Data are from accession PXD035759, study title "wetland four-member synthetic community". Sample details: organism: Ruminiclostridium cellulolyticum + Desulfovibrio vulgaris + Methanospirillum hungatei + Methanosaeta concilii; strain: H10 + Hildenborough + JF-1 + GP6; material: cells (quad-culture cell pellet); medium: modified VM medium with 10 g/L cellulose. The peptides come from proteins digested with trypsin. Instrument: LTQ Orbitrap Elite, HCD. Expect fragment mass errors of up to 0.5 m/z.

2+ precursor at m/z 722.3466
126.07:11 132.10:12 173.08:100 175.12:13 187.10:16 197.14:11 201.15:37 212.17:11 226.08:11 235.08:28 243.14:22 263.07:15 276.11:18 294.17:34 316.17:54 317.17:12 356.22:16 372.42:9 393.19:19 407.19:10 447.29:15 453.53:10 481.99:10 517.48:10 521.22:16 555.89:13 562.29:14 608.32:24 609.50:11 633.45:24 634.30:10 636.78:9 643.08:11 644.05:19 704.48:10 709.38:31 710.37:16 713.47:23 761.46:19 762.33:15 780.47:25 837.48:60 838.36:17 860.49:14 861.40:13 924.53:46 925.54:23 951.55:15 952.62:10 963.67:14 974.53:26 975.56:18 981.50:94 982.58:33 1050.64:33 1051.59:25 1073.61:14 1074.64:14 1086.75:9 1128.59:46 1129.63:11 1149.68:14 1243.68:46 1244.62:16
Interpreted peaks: 173.08 a2, 981.50 y10, 837.48 y8, 316.17 b3, 924.53 y9, 1128.59 y11, 1243.68 y12, 201.15 b2, 982.58 y10 isotope, 709.38 y6, 780.47 y7, 608.32 y5, 713.47 prec-H2O++, 925.54 y9 isotope, 838.36 y8 isotope, 1244.62 y12 isotope, 521.22 y4, 710.37 y6 isotope, 356.22 y3-H2O, 175.12 y1, 609.50 y5 isotope, 1129.63 y11 isotope
Putative IDs:
- SIDFGSGATSFQAR (very high, 99%)
Modified residues: none
Backbone bonds with an ion: 10 of 13
Order taken from the database: S1-I2, F11-A13